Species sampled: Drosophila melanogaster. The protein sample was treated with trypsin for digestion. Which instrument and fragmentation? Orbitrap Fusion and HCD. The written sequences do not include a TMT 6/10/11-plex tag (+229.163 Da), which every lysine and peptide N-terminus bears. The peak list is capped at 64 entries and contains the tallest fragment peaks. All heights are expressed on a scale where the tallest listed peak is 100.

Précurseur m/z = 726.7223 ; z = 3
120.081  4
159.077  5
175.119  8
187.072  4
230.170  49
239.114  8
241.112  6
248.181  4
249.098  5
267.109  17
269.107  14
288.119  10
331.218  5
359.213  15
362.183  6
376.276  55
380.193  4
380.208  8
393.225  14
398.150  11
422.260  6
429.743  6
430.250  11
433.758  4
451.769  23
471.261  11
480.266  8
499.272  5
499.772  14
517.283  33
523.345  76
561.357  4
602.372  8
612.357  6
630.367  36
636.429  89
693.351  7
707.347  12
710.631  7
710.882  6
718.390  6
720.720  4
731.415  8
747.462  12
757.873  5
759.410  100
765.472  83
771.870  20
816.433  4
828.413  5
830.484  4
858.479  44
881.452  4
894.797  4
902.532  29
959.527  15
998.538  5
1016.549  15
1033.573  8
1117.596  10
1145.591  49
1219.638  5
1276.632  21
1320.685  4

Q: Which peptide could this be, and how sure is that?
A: EASIEVTGEMHELFK
Probability correct: 0.99
Other possibilities: none found

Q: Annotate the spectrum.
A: 376.276 -> y1 | 523.345 -> y2 | 636.429 -> y3 | 765.472 -> y4 | 902.532 -> y5 | 451.769 -> y5^2 | 1033.573 -> y6 | 1219.638 -> y8 | 1320.685 -> y9 | 359.213 -> b1 | 430.250 -> b2 | 517.283 -> b3 | 630.367 -> b4 | 759.410 -> b5 | 858.479 -> b6 | 959.527 -> b7 | 1016.549 -> b8 | 1145.591 -> b9 | 1276.632 -> b10 | 707.347 -> b11^2 | 771.870 -> b12^2 | 828.413 -> b13^2 | 747.462 -> y4-H2O | 499.272 -> b3-H2O | 612.357 -> b4-H2O | 998.538 -> b8-H2O | 331.218 -> a1 | 602.372 -> a4 | 731.415 -> a5 | 830.484 -> a6 | 1117.596 -> a9 | 720.720 -> parent-H2O^3 | 159.077 -> internal AS | 187.072 -> internal GE | 239.114 -> internal HE-CO | 241.112 -> internal MH-CO | 249.098 -> internal HE-H2O | 267.109 -> internal HE | 269.107 -> internal MH | 288.119 -> internal TGE | 362.183 -> internal HEL-H2O | 380.193 -> internal HEL | 398.150 -> internal EMH | 120.081 -> F immonium | 230.170 -> intact tag

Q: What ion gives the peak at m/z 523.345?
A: At m/z 523.345 the ion is y2, which denotes the last 2 residues (FK), charge 1+.